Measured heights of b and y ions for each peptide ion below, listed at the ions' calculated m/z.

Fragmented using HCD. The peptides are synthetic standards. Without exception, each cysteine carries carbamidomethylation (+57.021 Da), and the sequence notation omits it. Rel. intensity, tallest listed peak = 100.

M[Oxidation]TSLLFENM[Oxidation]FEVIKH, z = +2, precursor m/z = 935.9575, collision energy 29
156.077,98.2 "y1"
249.090,87.5 "b2"
284.172,33.9 "y2"
336.122,27.9 "b3"
449.206,35.1 "b4"
496.324,19.2 "y4"
562.291,18.5 "b5"
768.400,15.5 "y12^2"
811.916,21.6 "y13^2"
1033.514,27.2 "y8"
1162.556,42.2 "y9"
1309.625,100.0 "y10"
1422.709,26.2 "y11"

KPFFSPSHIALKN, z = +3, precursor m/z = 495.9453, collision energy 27
133.061,39.8 "y1"
226.155,16.1 "b2"
261.156,25.4 "y2"
279.684,2.5 "y5^2"
348.214,25.0 "y6^2"
373.223,3.3 "b3"
374.240,11.9 "y3"
440.256,10.6 "y8^2"
445.277,48.7 "y4"
464.737,61.0 "b8^2"
483.772,14.0 "y9^2"
520.292,4.3 "b4"
521.279,34.4 "b9^2"
556.798,53.1 "b10^2"
557.306,51.3 "y10^2"
558.361,34.4 "y5"
607.324,10.3 "b5"
613.340,38.9 "b11^2"
630.840,35.5 "y11^2"
677.388,13.0 "b12^2"
679.367,100.0 "y12^2"
695.420,4.8 "y6"
782.452,3.7 "y7"
791.409,24.2 "b7"
879.505,15.6 "y8"
928.468,11.1 "b8"
966.537,11.8 "y9"
1041.552,2.3 "b9"
1113.605,13.8 "y10"
1225.673,2.3 "b11"
1260.674,3.3 "y11"

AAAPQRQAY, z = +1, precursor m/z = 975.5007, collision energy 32
537.278,19.3 "y4"
595.331,100.0 "b6"
723.390,33.6 "b7"
762.389,42.4 "y6"
794.427,34.7 "b8"
833.426,16.9 "y7"

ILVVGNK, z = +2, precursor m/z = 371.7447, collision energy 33
147.113,0.5 "y1"
227.175,8.8 "b2"
516.314,100.0 "y5"
629.398,37.3 "y6"

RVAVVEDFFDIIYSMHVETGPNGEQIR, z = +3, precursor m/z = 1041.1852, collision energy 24
175.119,34.6 "y1"
646.338,20.1 "b11^2"
668.834,31.8 "y12^2"
702.880,15.6 "b12^2"
777.870,17.4 "y14^2"
784.411,10.0 "b13^2"
813.421,18.2 "y7"
827.927,13.8 "b14^2"
859.402,11.8 "y15^2"
870.443,48.0 "y8"
961.977,60.1 "b16^2"
971.490,39.5 "y9"
972.486,44.7 "y17^2"
1011.511,75.7 "b17^2"
1076.033,44.9 "b18^2"
1100.533,100.0 "y10"
1126.556,33.5 "b19^2"
1155.067,20.5 "b20^2"
1177.068,14.8 "y20^2"
1178.584,38.2 "b10"
1199.601,42.4 "y11"
1291.668,22.1 "b11"
1336.660,22.4 "y12"
1353.647,16.8 "b24^2"
1404.752,18.7 "b12"